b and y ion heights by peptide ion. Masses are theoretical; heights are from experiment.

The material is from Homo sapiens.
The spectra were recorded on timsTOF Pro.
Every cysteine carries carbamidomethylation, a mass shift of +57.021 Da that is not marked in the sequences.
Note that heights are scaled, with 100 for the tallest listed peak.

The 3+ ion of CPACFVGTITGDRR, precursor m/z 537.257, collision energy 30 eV
258.091	31	b2
329.128	100	b3
331.220	47	y2
359.204	41	y6^2
409.728	32	y7^2
438.238	29	y8^2
446.247	20	y3
487.773	96	y9^2
489.158	37	b4
503.268	29	y4
561.307	87	y10^2
604.316	38	y5
636.227	16	b5
641.322	69	y11^2
676.841	96	y12^2
717.400	62	y6
718.326	50	b13^2
725.367	92	y13^2
818.448	19	y7
875.469	26	y8
893.364	15	b8
974.538	12	y9
1281.637	24	y11

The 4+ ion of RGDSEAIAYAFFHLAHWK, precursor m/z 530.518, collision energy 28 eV
333.192	99	y2
396.219	90	y6^2
416.189	92	b4
543.288	75	y8^2
545.231	54	b5
578.806	100	y9^2
616.269	57	b6
654.372	54	y5
660.338	48	y10^2
695.856	81	y11^2
729.353	67	b7
791.431	70	y6
800.390	68	b8
938.500	35	y7

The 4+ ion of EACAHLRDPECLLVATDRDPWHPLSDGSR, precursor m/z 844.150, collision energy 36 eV
319.172	29	y3
366.188	58	y7^2
432.155	33	b4
434.717	46	y8^2
477.217	50	b8^2
521.231	21	y5
569.214	39	b5
576.283	89	y10^2
590.264	34	b10^2
634.315	15	y6
670.280	43	b11^2
682.298	15	b6
711.847	35	y12^2
726.822	44	b12^2
731.368	100	y7
769.361	16	y13^2
783.364	37	b13^2
819.885	31	y14^2
832.898	25	b14^2
838.399	18	b7
855.403	27	y15^2
868.416	34	b15^2
868.427	38	y8
904.937	21	y16^2
953.426	24	b8
961.479	38	y17^2
976.454	19	b17^2
1018.021	26	y18^2
1054.506	7	y9
1112.018	25	b19^2
1151.559	18	y10
1160.544	6	b20^2
1162.558	17	y20^2
1211.084	15	y21^2
1253.584	43	b21^2
1537.714	23	y13

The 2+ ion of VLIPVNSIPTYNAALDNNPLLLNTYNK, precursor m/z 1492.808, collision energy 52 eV
261.156	54	y2
424.219	44	y3
522.365	32	b5
525.267	34	y4
636.408	39	b6
639.310	61	y5
723.440	39	b7
752.394	46	y6
836.524	100	b8
865.478	35	y7
933.577	14	b9
978.562	15	y8
1034.625	25	b10
1075.615	26	y9
1189.658	30	y10
1197.688	7	b11
1303.700	32	y11
1382.768	36	b13
1418.727	34	y12
1453.805	8	b14
1531.812	14	y13

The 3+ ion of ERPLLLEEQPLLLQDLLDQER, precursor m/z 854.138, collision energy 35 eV
304.162	32	y2
330.669	46	y5^2
361.732	35	b6^2
426.253	72	b7^2
432.220	30	y3
490.774	49	b8^2
496.288	34	b4
508.754	100	y8^2
547.247	94	y4
554.803	53	b9^2
565.296	49	y9^2
603.330	55	b10^2
609.372	26	b5
621.838	34	y10^2
659.872	64	b11^2
660.331	38	y5
716.414	77	b12^2
722.456	34	b6
726.906	44	y12^2
772.956	58	b13^2
773.415	60	y6
836.985	40	b14^2
851.499	26	b7
855.457	53	y14^2
888.442	36	y7
894.499	31	b15^2
919.978	70	y15^2
951.041	55	b16^2
980.541	36	b8
1007.583	45	b17^2
1016.501	38	y8
1065.096	41	b18^2
1108.600	41	b9
1129.585	14	y9
1138.131	14	y19^2
1193.647	26	b20^2
1242.669	8	y10
1355.753	19	y11
1431.821	7	b12
1452.806	17	y12

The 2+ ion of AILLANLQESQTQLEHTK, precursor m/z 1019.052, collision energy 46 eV
298.213	87	b3
385.219	52	y3
411.297	100	b4
482.334	63	b5
514.262	33	y4
596.377	8	b6
627.346	43	y5
709.461	56	b7
755.405	41	y6
837.519	8	b8
856.452	19	y7
966.562	29	b9
984.511	33	y8
1071.543	43	y9
1181.652	46	b11
1200.585	21	y10
1328.644	32	y11
1441.728	29	y12
1523.843	18	b14
1555.771	36	y13
1626.808	36	y14

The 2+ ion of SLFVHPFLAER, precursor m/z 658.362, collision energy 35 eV
201.123	16	b2
304.162	10	y2
348.192	32	b3
375.199	13	y3
447.260	6	b4
488.283	24	y4
584.319	11	b5
635.351	17	y5
732.404	100	y6
828.440	3	b7
869.463	24	y7
941.524	5	b8
968.531	11	y8
1115.600	8	y9

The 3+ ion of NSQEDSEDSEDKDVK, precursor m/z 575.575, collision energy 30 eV
246.181	72	y2
459.183	51	b4
576.257	81	y10^2
604.330	59	y5
633.770	90	y11^2
698.292	86	y12^2
733.373	73	y6
762.321	100	y13^2
790.285	13	b7
820.405	58	y7
935.432	70	y8
1064.474	62	y9
1151.506	33	y10
1266.533	35	y11

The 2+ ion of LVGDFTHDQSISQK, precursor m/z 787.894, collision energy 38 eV
213.160	36	b2
275.171	62	y2
362.203	92	y3
385.208	50	b4
475.287	53	y4
532.277	37	b5
562.320	44	y5
633.324	35	b6
690.378	100	y6
770.383	49	b7
805.405	77	y7
885.410	28	b8
942.464	58	y8
1013.469	16	b9
1043.512	56	y9
1100.501	17	b10
1190.580	37	y10
1213.585	26	b11
1300.617	33	b12
1305.607	8	y11
1362.628	57	y12
1428.675	27	b13

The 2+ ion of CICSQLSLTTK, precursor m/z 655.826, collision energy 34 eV
248.160	25	y2
274.122	32	b2
349.208	34	y3
434.153	22	b3
462.292	40	y4
521.185	16	b4
549.324	73	y5
649.243	18	b5
662.408	44	y6
762.327	9	b6
790.467	50	y7
849.359	5	b7
877.499	53	y8
962.443	8	b8
1037.530	100	y9
1063.491	6	b9
1150.614	11	y10
1164.539	2	b10

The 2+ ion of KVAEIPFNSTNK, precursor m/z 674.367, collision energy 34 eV
228.171	34	b2
261.156	16	y2
299.208	21	b3
362.203	14	y3
428.250	27	b4
449.235	22	y4
541.334	48	b5
563.278	21	y5
638.387	20	b6
710.347	12	y6
785.456	20	b7
807.400	100	y7
899.499	18	b8
920.484	18	y8
986.531	4	b9
1049.526	13	y9
1120.563	59	y10
1219.632	16	y11